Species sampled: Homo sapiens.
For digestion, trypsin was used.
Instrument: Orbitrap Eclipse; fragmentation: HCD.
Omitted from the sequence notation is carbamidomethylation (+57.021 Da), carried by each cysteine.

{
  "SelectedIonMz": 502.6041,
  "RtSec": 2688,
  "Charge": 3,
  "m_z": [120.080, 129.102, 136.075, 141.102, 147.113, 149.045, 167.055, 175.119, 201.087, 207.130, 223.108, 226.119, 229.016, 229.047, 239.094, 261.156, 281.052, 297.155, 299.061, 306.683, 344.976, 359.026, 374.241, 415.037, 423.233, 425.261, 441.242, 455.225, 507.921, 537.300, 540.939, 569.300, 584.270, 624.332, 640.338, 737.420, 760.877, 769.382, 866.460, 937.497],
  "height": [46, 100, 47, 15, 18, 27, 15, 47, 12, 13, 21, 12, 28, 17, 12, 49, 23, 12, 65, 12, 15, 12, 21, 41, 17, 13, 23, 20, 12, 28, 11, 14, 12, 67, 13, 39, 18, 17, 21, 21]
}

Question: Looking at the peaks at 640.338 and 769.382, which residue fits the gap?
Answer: It works out to 129.044, which fits glutamate (E) (residue mass 129.043).

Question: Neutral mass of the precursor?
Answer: By the relation M = (m/z − 1.00728) × 3, M is 1504.790 Da.

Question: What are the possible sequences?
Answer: GKSPAQAELSYLNK
Estimated confidence: almost certain

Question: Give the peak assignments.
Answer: y1-H2O = 129.102 | Imm-Y = 136.075 | y1 = 147.113 | y2 = 261.156 | int. PAQ = 297.155 | y3 = 374.241 | b5-H2O = 423.233 | b5 = 441.242 | y4 = 537.300 | b6 = 569.300 | y5 = 624.332 | b7 = 640.338 | y6 = 737.420 | b8 = 769.382 | y7 = 866.460 | y8 = 937.497

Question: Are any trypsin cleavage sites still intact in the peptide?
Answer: Missed sites: 1, after K2.

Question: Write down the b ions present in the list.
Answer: b5, b6, b7 and b8.